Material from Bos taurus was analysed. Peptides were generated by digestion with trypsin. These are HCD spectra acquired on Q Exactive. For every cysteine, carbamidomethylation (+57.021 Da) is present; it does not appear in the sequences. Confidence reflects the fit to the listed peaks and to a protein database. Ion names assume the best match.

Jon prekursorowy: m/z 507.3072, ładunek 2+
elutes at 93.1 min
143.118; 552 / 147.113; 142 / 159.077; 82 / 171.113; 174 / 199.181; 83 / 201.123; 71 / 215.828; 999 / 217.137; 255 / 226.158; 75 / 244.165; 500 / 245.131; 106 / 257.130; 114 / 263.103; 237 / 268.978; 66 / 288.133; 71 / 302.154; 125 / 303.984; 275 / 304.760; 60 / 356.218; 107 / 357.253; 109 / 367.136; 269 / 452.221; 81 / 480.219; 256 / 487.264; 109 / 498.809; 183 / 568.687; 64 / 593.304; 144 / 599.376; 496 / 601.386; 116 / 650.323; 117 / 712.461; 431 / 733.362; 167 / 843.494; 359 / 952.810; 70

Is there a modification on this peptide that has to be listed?
No reportable modification.

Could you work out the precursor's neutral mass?
From (m/z − 1.00728) × 2 we get 1012.600 Da.

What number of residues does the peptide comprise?
Number of residues: 9.

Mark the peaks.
{"147.11": "y1", "244.17": "y2", "357.25": "y3", "599.38": "y5", "712.46": "y6", "843.49": "y7", "171.11": "b2", "302.15": "b3", "143.12": "a2", "217.14": "internal-LM-CO", "245.13": "internal-LM", "356.22": "internal-ILE"}

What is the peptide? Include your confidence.
GLMILELPK
Reliability: 99%

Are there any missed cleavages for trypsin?
None were missed.

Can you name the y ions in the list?
y1, y2, y3, y5, y6 and y7.